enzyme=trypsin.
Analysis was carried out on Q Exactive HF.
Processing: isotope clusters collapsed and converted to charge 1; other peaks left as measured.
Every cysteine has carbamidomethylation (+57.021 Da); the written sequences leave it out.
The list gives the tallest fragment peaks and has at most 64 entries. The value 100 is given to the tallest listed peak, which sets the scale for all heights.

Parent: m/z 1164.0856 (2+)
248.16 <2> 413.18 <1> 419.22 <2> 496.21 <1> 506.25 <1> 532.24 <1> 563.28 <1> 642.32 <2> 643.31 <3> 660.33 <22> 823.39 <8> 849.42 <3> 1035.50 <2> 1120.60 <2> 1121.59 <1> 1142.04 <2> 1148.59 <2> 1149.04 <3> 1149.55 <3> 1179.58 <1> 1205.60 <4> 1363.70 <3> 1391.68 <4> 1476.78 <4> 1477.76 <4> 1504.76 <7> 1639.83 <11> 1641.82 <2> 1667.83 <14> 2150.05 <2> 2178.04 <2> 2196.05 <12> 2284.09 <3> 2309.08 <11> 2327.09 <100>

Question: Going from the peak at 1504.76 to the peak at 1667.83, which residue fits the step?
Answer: Gap: 163.07 | Match: tyrosine (Y) | Residue mass: 163.06

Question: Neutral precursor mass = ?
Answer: Result 2326.157 Da; calc: (m/z − 1.00728) × 2.

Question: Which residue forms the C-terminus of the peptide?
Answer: K, lysine.

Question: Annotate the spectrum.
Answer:
y2: 248.16
int(PGSGN): 413.18
y4: 419.22
y5: 506.25
y6: 563.28
y7-H2O: 642.32
y7-NH3: 643.31
y7: 660.33
y8: 823.39
b8: 849.42
b9: 1035.50
b10: 1148.59
y11: 1179.58
b11: 1205.60
b12: 1391.68
a13: 1476.78
b13: 1504.76
a14: 1639.83
b14: 1667.83

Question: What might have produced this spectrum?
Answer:
#1 (pyro)-QRPGQGLEWIGWIYPGSGNTK 99%

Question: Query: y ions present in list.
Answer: y2, y4, y5, y6, y7, y8 and y11.

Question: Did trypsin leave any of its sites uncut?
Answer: No missed cleavages.

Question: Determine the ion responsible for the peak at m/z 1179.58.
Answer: What appears at m/z 1179.58 is y11, namely the last 11 residues (GWIYPGSGNTK), charge 1+.